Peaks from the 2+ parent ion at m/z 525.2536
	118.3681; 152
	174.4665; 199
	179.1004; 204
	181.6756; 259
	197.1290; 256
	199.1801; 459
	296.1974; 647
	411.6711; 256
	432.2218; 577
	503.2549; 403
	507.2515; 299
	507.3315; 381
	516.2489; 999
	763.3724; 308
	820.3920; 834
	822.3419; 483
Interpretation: QTGPYAGEAR - 0.90
Mods: none | Calculated mass: 1048.4938 Da | Cleavages seen: 4 of 9 | Residues the ladder does not order: Q1-T2, P4-Y5, G7-R10
Ion assignments:
| m/z | ion |
|---|---|
| 432.2218 | y4 |
| 503.2549 | y5 |
| 516.2489 | prec-H2O^2 |
| 763.3724 | y7 |
| 820.3920 | y8 |

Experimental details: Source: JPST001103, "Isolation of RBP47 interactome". The sample comes from Arabidopsis thaliana. Experimental condition: material: leaf; extract: anti-GFP immunoprecipitate, on-bead tryptic digest. enzyme=trypsin. The measurements were made on LTQ Orbitrap.